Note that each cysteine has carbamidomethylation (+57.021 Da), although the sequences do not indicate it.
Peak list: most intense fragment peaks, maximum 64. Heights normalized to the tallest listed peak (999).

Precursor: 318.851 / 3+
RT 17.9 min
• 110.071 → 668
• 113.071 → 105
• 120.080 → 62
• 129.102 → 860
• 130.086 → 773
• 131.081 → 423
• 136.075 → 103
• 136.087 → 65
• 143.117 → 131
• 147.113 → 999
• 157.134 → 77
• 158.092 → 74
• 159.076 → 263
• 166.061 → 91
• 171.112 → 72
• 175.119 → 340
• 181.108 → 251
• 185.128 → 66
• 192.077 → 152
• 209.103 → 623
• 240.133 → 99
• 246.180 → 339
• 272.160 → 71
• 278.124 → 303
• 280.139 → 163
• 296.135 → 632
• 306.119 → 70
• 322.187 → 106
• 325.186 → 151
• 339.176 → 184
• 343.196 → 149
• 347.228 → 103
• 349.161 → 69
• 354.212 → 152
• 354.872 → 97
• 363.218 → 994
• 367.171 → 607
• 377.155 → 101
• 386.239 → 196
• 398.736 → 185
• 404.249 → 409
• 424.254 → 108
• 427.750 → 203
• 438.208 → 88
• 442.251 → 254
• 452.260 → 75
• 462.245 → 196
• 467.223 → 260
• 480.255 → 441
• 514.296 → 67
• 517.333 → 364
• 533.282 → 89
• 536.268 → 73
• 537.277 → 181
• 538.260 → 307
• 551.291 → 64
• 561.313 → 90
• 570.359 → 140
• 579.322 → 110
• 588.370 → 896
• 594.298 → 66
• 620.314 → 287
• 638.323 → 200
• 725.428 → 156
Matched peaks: imm H = 110.071 | y1-18 = 129.102 | y1-17 = 130.086 | a2 = 131.081 | internal-IG-28 = 143.117 | y1 = 147.113 | internal-AI-28 = 157.134 | b2 = 159.076 | internal-IG = 171.112 | internal-AH-28 = 181.108 | internal-AI = 185.128 | internal-AH = 209.103 | y2 = 246.180 | internal-IGT = 272.160 | internal-SAH-18 = 278.124 | internal-AHA = 280.139 | internal-SAH = 296.135 | internal-HAI = 322.187 | a4 = 339.176 | internal-AIGT = 343.196 | y3 = 347.228 | b4-18 = 349.161 | y7-18^2+ = 354.212 | y7^2+ = 363.218 | b4 = 367.171 | y4-18 = 386.239 | y8^2+ = 398.736 | y4 = 404.249 | b5 = 438.208 | y9^2+ = 442.251 | y5 = 517.333 | b6-18 = 533.282 | b6 = 551.291 | y6-18 = 570.359 | y6 = 588.370 | y7 = 725.428
Interpretation: ASAHAIGTVK
P(correct): 99%
Modified residues: none
Molecular formula: C41H71N13O13
Monoisotopic mass: 953.5294 Da
Intensity explained: 74%
Protein match: cAMP-dependent protein kinase type II-beta regulatory subunit (PRKAR2B, P31323)
Residues: 363-372
Taxon: Homo sapiens
Order taken from the database: none

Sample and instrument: The origin of the sample is Homo sapiens. Precursor fragmentation: HCD.